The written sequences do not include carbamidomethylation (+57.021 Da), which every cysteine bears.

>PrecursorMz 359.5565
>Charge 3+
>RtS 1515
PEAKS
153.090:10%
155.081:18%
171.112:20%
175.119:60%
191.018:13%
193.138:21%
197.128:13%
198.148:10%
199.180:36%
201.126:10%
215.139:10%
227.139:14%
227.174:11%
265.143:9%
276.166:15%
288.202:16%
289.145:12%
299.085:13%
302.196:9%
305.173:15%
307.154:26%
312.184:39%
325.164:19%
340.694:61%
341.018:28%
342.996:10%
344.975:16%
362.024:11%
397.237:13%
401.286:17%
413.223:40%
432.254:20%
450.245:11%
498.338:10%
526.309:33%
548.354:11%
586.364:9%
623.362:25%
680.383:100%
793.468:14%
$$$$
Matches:
* GILLGPLHTR (very strong)
Modified residues: none | Molecular formula: C49H85N15O12 | Theoretical neutral mass: 1075.6502 Da | Intensity explained: 57% | Backbone bonds with an ion: 8 of 9 | Protein: aldehyde dehydrogenase (NAD(+)) (LOC104236891, A0A1U7XQP3) | Residues: 336-345 | Residues whose order the peaks leave open: G1-I2
Fragment assignments:
ion	m/z
internal GP	155.081
b2	171.112
y1	175.119
internal IL-CO	199.180
internal IL	227.174
y2	276.166
y5++	312.184
y6++	340.694
y7++	397.237
y3	413.223
y4	526.309
y5	623.362
y6	680.383
y7	793.468

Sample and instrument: The sample was sourced from Nicotiana benthamiana. Agroinfiltrated leaves; biotin-labelled proteins enriched on streptavidin beads, or GFP-fusions immunoprecipitated with anti-GFP nanobody beads; on-bead or S-trap trypsin digestion; C18 nanoLC, Q Exactive Plus positive mode, top-10 DDA. Experimental condition: material: leaf; treatment: biotin labelling; extract: streptavidin enrichment of biotinylated proteins. The proteins had been digested by trypsin. The method of fragmentation was HCD.